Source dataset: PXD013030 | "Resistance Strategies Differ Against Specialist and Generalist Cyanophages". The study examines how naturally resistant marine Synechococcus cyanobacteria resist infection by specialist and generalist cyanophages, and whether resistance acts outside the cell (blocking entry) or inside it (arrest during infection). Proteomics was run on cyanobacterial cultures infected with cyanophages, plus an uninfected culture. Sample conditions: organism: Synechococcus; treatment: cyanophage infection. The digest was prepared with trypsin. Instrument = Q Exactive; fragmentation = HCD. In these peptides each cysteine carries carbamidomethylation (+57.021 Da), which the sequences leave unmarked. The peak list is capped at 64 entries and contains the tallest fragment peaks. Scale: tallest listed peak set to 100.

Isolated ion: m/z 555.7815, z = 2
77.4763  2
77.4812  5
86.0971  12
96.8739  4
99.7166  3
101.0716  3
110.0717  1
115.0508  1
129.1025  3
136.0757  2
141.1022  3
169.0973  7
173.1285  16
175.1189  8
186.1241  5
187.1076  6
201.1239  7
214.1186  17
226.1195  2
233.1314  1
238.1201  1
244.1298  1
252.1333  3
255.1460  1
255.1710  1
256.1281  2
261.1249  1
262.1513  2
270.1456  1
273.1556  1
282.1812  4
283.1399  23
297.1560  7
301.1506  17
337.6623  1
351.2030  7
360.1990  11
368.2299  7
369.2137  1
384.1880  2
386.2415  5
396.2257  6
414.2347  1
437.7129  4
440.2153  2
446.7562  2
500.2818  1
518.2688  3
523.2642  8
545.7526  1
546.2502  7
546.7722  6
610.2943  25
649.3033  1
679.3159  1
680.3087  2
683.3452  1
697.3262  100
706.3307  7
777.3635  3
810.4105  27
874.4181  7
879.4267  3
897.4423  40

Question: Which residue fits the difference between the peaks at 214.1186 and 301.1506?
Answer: Gap of 87.0320 observed, consistent with residue mass 87.0320 for serine (S).

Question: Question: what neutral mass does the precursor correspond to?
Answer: Neutral mass = 2 × (m/z − 1.00728) = 1109.548 Da.

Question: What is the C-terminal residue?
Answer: That is arginine (R).

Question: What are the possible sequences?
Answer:
#1 GGVSISSYGQR (very strong, 99%)

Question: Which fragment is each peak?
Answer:
86.0971	immonium L/I
101.0716	immonium Q
115.0508	b2
136.0757	immonium Y
169.0973	internal VS-18
173.1285	internal SI-28
175.1189	y1
186.1241	a3
187.1076	internal VS
201.1239	internal SI
214.1186	b3
226.1195	internal GVS-18
244.1298	internal GVS
273.1556	a4
283.1399	b4-18
301.1506	b4
360.1990	y3
386.2415	a5
396.2257	b5-18
414.2347	b5
440.2153	y8-18^2
518.2688	y10-18^2
523.2642	y4
546.7722	precursor-18^2
610.2943	y5
679.3159	y6-18
697.3262	y6
810.4105	y7
879.4267	y8-18
897.4423	y8

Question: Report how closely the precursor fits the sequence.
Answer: A theoretical m/z of 555.7805 puts the error at +1.7 ppm.

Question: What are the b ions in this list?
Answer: b2, b3, b4 and b5.

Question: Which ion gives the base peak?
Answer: m/z 697.3262 is due to y6, that is, the last 6 residues (SSYGQR), charge 1+.

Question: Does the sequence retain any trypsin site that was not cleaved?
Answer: Zero missed sites.